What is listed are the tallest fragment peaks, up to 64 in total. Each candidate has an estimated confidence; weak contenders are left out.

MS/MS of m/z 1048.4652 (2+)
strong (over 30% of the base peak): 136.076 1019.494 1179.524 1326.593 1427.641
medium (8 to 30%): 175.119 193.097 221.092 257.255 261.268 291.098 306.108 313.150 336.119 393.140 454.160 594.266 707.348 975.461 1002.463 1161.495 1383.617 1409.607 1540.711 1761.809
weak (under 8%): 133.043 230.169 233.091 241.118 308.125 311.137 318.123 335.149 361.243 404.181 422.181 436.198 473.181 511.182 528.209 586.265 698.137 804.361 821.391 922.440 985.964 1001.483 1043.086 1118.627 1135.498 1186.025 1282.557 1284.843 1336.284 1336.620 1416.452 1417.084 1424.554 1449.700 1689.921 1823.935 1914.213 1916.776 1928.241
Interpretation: DGYGYLTFC(+57.02)PTNLGTTC(+57.02)R
Match probability: 99%
Error: +0.9 ppm | Share of listed intensity explained: 69% | Bond coverage: 14 of 17 | From protein: Arginine kinase (MGAL_10B039074, A0A8B6G3L2) | Position in protein: 279-296 | Organism: Mytilus galloprovincialis | Measured neutral mass: 2094.916 Da
Assignments:
133.04 → imm(C(cam))
136.08 → imm(Y)
175.12 → y1
193.10 → int. GY-CO
221.09 → int. GY
308.13 → a3
313.15 → int. PTN
318.12 → y2-NH3
335.15 → y2
336.12 → b3
393.14 → b4
436.20 → y3
473.18 → int. C(+57.02)PTN
594.27 → y5
707.35 → y6
804.36 → y7-NH3
821.39 → y7
922.44 → y8
1001.48 → y9-H2O
1002.46 → y9-NH3
1019.49 → y9
1179.52 → y10
1326.59 → y11
1427.64 → y12
1540.71 → y13

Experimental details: Sample from Mytilus galloprovincialis. Experimental condition: run type: fraction series; material: gills; mixed conditions: control, solvent control (acetone) and TDCPP 10 µg/L at 7 and 28 days; extract: high pH reversed-phase peptide fraction; fraction: fraction 4. The proteins were cleaved with trypsin. MS used: LTQ Orbitrap Elite.